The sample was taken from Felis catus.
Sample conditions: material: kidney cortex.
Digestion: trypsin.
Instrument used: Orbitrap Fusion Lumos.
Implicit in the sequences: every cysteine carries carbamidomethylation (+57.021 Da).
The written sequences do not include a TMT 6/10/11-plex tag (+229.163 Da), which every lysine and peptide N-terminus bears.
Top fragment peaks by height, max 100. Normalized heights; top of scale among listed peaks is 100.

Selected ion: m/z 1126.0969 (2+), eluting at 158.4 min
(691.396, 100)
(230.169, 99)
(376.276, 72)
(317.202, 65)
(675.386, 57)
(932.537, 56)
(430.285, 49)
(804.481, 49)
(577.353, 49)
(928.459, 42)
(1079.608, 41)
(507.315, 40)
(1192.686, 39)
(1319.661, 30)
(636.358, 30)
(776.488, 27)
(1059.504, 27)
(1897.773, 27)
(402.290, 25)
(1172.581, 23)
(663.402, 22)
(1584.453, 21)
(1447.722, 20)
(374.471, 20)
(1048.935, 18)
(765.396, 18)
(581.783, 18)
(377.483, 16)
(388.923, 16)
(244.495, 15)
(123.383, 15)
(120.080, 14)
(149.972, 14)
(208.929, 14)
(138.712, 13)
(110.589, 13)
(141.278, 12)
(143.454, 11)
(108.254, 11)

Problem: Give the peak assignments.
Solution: 120.08 is imm(F), 230.17 is cleaved tag, 317.20 is b1, 376.28 is y1, 402.29 is a2, 430.29 is b2, 507.32 is y2, 577.35 is b3, 636.36 is y3, 663.40 is a4, 691.40 is b4, 765.40 is y4, 776.49 is a5, 804.48 is b5, 928.46 is y5, 932.54 is b6, 1059.50 is y6, 1079.61 is b7, 1172.58 is y7, 1192.69 is b8, 1319.66 is y8, 1447.72 is y9

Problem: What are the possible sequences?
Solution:
1. SLFNIQFLMYEEMK (99%)

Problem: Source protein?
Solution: Sulfotransferase (LOC101091113, A0ABI7XJ22), residues 193 to 206.